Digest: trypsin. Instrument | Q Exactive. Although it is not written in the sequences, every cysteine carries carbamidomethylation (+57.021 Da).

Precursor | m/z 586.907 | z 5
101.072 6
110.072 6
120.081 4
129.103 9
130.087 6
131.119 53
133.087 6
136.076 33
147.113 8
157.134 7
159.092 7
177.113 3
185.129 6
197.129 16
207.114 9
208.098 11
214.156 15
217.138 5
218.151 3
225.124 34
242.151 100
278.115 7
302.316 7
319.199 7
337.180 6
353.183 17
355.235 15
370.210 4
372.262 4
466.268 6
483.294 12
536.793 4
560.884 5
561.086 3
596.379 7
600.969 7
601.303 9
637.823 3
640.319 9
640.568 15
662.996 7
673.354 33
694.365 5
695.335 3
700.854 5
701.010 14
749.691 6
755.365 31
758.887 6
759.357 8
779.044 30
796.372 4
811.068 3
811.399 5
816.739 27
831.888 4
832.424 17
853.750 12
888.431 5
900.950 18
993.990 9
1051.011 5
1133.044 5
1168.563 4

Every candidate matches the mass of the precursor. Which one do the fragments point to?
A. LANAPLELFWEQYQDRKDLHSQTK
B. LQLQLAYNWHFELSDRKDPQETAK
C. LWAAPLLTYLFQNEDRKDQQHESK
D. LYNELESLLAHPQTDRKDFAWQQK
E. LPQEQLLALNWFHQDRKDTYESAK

Option B. Matched b and y fragment ions: 4 for A, 23 for B, 1 for C, 1 for D and 2 for E.

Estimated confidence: 99%
Assigned peaks: immonium Q = 101.072, immonium H = 110.072, immonium F = 120.081, y1-H2O = 129.103, y1-NH3 = 130.087, immonium Y = 136.076, y1 = 147.113, internal-LA-CO = 157.134, immonium W = 159.092, internal-LA = 185.129, a2 = 214.156, y2 = 218.151, b2-NH3 = 225.124, b2 = 242.151, internal-YN = 278.115, y3 = 319.199, y6(2+) = 337.180, b3 = 355.235, internal-QLQ = 370.210, b4-NH3 = 466.268, b4 = 483.294, y9(2+) = 536.793, b5 = 596.379, y15(3+) = 600.969, y15(3+) isotope = 601.303, y11(2+) = 637.823, y16(3+) = 662.996, y6 = 673.354, y12(2+) = 694.365, y17(3+) = 701.010, y18(3+) = 755.365, y13(2+) = 758.887, y19(3+) = 779.044, y20(3+) = 816.739, y14(2+) = 832.424, y15(2+) = 900.950, y16(2+) = 993.990, y17(2+) = 1051.011